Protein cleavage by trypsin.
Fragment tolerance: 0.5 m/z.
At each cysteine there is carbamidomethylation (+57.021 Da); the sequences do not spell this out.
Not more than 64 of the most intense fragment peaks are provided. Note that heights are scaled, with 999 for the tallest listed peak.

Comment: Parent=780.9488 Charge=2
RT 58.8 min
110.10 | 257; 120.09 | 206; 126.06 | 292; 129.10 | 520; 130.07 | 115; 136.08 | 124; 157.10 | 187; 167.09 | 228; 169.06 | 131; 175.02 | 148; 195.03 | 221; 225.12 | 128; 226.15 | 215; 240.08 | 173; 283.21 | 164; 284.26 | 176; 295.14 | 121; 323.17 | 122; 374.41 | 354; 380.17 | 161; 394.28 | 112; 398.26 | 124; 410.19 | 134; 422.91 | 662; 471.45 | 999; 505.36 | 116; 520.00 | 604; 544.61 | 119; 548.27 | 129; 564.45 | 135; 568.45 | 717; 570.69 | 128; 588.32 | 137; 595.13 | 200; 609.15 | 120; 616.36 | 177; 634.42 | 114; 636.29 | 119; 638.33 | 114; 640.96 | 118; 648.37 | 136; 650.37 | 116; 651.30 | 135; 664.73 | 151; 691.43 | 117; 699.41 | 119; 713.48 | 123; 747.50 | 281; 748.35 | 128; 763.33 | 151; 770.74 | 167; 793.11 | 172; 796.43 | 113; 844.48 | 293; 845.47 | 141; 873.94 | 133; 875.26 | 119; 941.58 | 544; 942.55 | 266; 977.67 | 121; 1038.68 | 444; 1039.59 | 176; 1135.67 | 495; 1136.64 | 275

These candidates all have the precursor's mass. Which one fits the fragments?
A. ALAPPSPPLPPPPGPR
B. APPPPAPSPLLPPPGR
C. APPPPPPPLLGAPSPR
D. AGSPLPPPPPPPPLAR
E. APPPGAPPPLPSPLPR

D, that is, AGSPLPPPPPPPPLAR. Matching b and y ions: 6 for A, 6 for B, 4 for C, 12 for D and 4 for E.

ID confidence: 99%
Marked peaks:
175.02 → y1 +R
650.37 → y6
747.50 → y7 +P
844.48 → y8 +P
422.91 → y8²⁺
941.58 → y9 +P
471.45 → y9²⁺
1038.68 → y10 +P
520.00 → y10²⁺
1135.67 → y11 +P
568.45 → y11²⁺
129.10 → b2 +AG
157.10 → y1-H2O
295.14 → b4-H2O
505.36 → b6-H2O
699.41 → b8-H2O
796.43 → b9-H2O
398.26 → a5
748.35 → y7 M+1
845.47 → y8 M+1
942.55 → y9 M+1
1039.59 → y10 M+1
1136.64 → y11 M+1